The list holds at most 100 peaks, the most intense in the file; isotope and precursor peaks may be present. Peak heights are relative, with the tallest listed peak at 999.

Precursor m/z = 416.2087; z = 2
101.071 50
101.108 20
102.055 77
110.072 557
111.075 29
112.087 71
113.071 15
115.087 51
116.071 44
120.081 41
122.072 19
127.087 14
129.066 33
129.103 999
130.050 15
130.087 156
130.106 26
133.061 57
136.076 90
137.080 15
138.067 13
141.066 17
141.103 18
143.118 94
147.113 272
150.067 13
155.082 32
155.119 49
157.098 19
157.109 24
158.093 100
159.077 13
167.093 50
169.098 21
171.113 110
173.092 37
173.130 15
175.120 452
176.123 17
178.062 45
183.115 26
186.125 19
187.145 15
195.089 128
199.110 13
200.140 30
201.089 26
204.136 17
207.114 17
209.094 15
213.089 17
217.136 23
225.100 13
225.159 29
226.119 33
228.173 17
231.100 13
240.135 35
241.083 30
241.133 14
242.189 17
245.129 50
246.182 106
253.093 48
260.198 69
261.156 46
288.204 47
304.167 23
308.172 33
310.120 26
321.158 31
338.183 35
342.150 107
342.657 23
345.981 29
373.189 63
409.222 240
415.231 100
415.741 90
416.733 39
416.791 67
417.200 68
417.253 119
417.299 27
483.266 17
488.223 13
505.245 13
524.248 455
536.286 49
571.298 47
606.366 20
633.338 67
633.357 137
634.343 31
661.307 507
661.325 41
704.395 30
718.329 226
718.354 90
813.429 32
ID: LGHDAYR [0.99]
Modifications: none; Monoisotopic mass: 830.4035 Da; Precursor mass error: -0.8 ppm; Bonds covered: 6 of 6; Protein: Protein SON (SON, P18583); Residues: 937-943; Protein's organism: Homo sapiens
Peak labels: 110.072 immonium H, 111.075 immonium H iso1, 112.087 immonium R-NH3, 136.076 immonium Y, 137.080 immonium Y iso1, 143.118 a2, 157.109 y1-H2O, 158.093 y1-NH3, 167.093 internal GH-CO, 171.113 b2, 175.120 y1, 176.123 y1 iso1, 195.089 internal GH, 225.100 internal HD-CO, 253.093 internal HD, 308.172 b3, 321.158 y2-NH3, 338.183 y2, 409.222 y3, 524.248 y4, 661.307 y5, 718.329 y6

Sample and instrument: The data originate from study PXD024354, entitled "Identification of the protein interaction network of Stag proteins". The sample material stems from Homo sapiens. Recorded for this sample: strain: HCT116 RAD21-mAID-mClover OsTIR1; material: chromatin-bound protein immunoprecipitate. Enzymatic digestion was performed using trypsin. The instrument was Q Exactive. Fragments with a clear isotope pattern were recalculated as singly charged ions.